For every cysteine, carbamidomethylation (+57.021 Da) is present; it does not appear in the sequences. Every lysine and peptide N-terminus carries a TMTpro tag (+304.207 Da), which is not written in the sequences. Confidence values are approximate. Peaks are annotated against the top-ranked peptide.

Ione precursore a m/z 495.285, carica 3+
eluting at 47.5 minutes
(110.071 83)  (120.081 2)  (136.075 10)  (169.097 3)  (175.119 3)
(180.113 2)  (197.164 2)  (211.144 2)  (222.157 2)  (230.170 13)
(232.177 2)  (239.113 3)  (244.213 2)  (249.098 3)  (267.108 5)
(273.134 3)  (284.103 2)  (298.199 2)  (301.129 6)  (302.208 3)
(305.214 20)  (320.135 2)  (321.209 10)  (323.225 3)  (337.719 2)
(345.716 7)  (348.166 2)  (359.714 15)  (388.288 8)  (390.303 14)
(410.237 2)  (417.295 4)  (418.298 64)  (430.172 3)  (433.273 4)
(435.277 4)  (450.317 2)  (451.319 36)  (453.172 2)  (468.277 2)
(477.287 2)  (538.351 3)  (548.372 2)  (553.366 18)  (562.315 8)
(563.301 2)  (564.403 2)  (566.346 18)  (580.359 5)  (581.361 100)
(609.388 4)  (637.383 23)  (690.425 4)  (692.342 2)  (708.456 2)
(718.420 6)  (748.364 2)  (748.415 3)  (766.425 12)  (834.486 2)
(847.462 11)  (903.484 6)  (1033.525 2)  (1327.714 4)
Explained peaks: {"y1 +K": 451.319, "y2 +D": 566.346, "y3 +A": 637.383, "y4 +E": 766.425, "y5 +H": 903.484, "b1 +L": 418.298, "b2 +Y": 581.361, "b3 +H": 718.420, "b3²⁺": 359.714, "b4 +E": 847.462, "b6 +AD": 1033.525, "y4-H2O": 748.415, "a1": 390.303, "a2": 553.366, "a3": 690.425, "internal HE-CO": 239.113, "internal HE-H2O": 249.098, "internal HE": 267.108, "internal YH-CO": 273.134, "internal YH": 301.129, "internal YHE": 430.172, "internal HEAD": 453.172, "immonium H": 110.071, "immonium Y": 136.075, "whole tag": 305.214}
Top candidate: LYHEADK
Probability: 0.99
Monoisotopic mass: 1482.8328 Da
Explained intensity: 78%
Bonds covered: 6 of 6
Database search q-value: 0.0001
Organism: Mus musculus
Precursor neutral mass: 1482.833 Da
Order taken from the database: none

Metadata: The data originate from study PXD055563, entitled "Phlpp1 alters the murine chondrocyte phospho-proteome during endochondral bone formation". The sample was taken from Mus musculus. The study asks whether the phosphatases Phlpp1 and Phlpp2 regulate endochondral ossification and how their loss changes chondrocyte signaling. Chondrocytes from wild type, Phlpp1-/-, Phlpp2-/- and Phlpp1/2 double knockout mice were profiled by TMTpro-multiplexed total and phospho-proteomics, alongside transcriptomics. Protein digestion was performed with trypsin. Instrument | Orbitrap Fusion Lumos.